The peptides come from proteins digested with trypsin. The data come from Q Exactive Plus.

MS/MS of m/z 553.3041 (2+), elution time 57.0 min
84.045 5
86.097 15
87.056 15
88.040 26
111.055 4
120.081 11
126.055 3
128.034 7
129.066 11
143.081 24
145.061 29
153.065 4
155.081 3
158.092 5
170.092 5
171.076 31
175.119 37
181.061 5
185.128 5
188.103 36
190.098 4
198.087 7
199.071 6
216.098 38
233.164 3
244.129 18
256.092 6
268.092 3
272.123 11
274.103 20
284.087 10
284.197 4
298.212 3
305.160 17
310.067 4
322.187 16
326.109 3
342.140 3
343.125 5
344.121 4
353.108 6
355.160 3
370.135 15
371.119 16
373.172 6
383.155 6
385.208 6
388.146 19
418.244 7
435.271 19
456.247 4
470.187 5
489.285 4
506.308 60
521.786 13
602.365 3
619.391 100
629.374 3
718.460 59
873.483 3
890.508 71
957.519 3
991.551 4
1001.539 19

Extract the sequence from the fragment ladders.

Charge 2+ and m/z 553.3041 put the neutral mass of the precursor at 1104.594 Da.

Reading from the C-terminal end, the y series starts at water plus a proton (19.018):
y1 175.119: +156.101 = R
y2 322.187: +147.068 = F
y3 435.271: +113.084 = L/I
y4 506.308: +71.037 = A
y5 619.391: +113.083 = L/I
y6 718.460: +99.069 = V
y7 890.508: +172.048 = D(+57.02)
y8 991.551: +101.043 = T
From the last y ion to the whole peptide (MH+): 114.05 = N

From the N-terminus, the b series, with one proton (1.007) as its origin:
b2 216.098: +215.091 = a gap (could be N + T, or Q + S, in either order)
b3 388.146: +172.048 = D(+57.02)

The spectrum matches NTD(+57.02)VLALFR, whose calculated mass is 1104.593 Da. The masses do not tell L from I, so that choice is not read from the ladders.

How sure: 0.90
Ion assignments:
175.119,y1
322.187,y2
435.271,y3
506.308,y4
619.391,y5
718.460,y6
890.508,y7
991.551,y8
216.098,b2
388.146,b3
158.092,y1-NH3
305.160,y2-NH3
418.244,y3-NH3
489.285,y4-NH3
602.365,y5-NH3
873.483,y7-NH3
198.087,b2-H2O
199.071,b2-NH3
370.135,b3-H2O
371.119,b3-NH3
470.187,b4-NH3
87.056,a1
188.103,a2
185.128,internal-LA
244.129,internal-D(+57.02)V-CO
256.092,internal-TD(+57.02)-H2O
272.123,internal-D(+57.02)V
274.103,internal-TD(+57.02)
284.197,internal-VLA
298.212,internal-LAL
355.160,internal-TD(+57.02)V-H2O
373.172,internal-TD(+57.02)V
385.208,internal-D(+57.02)VL
456.247,internal-D(+57.02)VLA
86.097,imm(L/I)
120.081,imm(F)